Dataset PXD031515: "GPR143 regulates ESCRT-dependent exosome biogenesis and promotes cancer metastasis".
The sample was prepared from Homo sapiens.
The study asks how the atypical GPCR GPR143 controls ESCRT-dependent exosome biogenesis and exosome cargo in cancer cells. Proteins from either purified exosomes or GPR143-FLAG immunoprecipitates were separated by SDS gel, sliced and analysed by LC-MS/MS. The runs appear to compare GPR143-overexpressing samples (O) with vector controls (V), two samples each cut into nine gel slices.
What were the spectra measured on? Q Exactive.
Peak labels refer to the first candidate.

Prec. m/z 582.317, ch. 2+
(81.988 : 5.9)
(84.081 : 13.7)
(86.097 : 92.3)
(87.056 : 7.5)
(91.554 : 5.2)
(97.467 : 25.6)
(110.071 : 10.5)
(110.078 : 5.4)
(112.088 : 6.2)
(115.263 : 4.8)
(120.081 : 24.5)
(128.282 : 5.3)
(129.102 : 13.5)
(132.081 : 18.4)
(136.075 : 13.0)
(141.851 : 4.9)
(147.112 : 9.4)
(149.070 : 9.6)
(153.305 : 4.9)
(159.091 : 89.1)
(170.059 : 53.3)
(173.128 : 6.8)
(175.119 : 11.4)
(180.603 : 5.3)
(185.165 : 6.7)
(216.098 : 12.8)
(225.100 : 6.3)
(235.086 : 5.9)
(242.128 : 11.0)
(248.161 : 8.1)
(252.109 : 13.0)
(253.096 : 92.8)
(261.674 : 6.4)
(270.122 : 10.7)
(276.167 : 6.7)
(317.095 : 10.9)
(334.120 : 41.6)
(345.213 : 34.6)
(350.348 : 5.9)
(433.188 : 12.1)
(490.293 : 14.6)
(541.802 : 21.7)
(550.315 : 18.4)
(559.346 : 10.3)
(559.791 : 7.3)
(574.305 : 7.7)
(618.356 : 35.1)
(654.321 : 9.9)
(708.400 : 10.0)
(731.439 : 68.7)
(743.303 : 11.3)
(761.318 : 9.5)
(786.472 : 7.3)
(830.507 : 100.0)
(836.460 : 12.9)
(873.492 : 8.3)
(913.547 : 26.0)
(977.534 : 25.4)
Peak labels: y7 (830.507); imm. L/I (86.097); imm. W (159.091); y6 (731.439); b2 (334.120); y5 (618.356); y8-CH4SO (913.547); y8 (977.534); parent-CH4SO(2+) (550.315); y4 (490.293); b3 (433.188); y1 (175.119); b2-CH4SO (270.122); y2 (276.167); imm. R-NH3 (112.088)
ID: WM[Oxidation]VIQTLTR [99%]
Explained intensity: 49% | Observed mass: 1162.619 Da